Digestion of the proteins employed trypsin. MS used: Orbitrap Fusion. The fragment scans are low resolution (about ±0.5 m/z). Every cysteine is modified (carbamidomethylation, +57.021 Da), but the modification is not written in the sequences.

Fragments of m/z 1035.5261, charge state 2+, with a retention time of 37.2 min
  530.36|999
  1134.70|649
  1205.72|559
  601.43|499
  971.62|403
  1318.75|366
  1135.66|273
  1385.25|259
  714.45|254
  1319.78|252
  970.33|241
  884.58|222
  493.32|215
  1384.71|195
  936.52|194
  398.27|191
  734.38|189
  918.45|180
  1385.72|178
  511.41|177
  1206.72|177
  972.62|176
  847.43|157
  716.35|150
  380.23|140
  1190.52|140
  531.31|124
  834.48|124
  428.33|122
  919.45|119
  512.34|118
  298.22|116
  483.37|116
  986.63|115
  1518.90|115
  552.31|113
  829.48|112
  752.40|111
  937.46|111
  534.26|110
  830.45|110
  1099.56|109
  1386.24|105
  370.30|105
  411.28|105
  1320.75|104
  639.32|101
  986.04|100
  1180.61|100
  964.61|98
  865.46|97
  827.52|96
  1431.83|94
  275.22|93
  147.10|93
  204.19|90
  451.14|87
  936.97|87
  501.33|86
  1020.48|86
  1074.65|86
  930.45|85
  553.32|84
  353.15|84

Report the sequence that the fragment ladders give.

The precursor's neutral mass is 2069.038 Da, given m/z 1035.5261 and charge 2+.

y series, reading in from the C-terminus, initial value water plus a proton (19.018):
y1 147.10: +128.08 = K/Q
y2 204.19: +57.09 = G
y3 275.22: +71.03 = A
y(n) 530.36: +255.14 = perhaps R + V (order unknown)
y(n) 601.43: +71.07 = A
y(n) 714.45: +113.02 = L/I
y(n) 827.52: +113.07 = L/I
y(n) 884.58: +57.06 = G
y(n) 971.62: +87.04 = S
y(n) 1134.70: +163.08 = Y
y(n) 1205.72: +71.02 = A
y(n) 1318.75: +113.03 = L/I
y(n) 1431.83: +113.08 = L/I
y(n) 1518.90: +87.07 = S
Whole peptide (MH+) minus the last y ion: 551.14 = an unassigned stretch

Series: b; read from: N-terminus; start: a proton (1.007):
b(n) 552.31: +551.30 = an unassigned stretch
b(n) 639.32: +87.01 = S
b(n) 752.40: +113.08 = L/I
b(n) 865.46: +113.06 = L/I
b(n) 936.52: +71.06 = A
b(n) 1099.56: +163.04 = Y

So far the sequence reads (551.30 Da)SLLAYSGLLA(255.14 Da)AG(K/Q), with masses in place of the unread parts. I and L are not distinguished.

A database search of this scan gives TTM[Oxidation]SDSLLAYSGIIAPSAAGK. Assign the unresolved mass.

- TTM[Oxidation]SD: calculated 551.190, observed 551.30
- PSA: calculated 255.122, observed 255.14
Total: 2069.035 Da calculated, 2069.038 Da from the precursor.

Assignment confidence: 0.99
Ion assignments: y(1) = 147.10, y(2) = 204.19, y(3) = 275.22, y(6) = 530.36, y(6) iso1 = 531.31, b(5)-H2O = 534.26, b(5) = 552.31, y(7) = 601.43, b(6) = 639.32, y(8) = 714.45, b(7)-H2O = 734.38, b(7) = 752.40, y(9) = 827.52, b(8)-H2O = 847.43, b(8) = 865.46, y(10) = 884.58, b(9)-H2O = 918.45, b(9)-H2O iso1 = 919.45, b(9) = 936.52, y(11) = 971.62, y(11) iso1 = 972.62, b(10) = 1099.56, y(12) = 1134.70, y(12) iso1 = 1135.66, y(13) = 1205.72, y(13) iso1 = 1206.72, y(14) = 1318.75, y(14) iso1 = 1319.78, y(15) = 1431.83, y(16) = 1518.90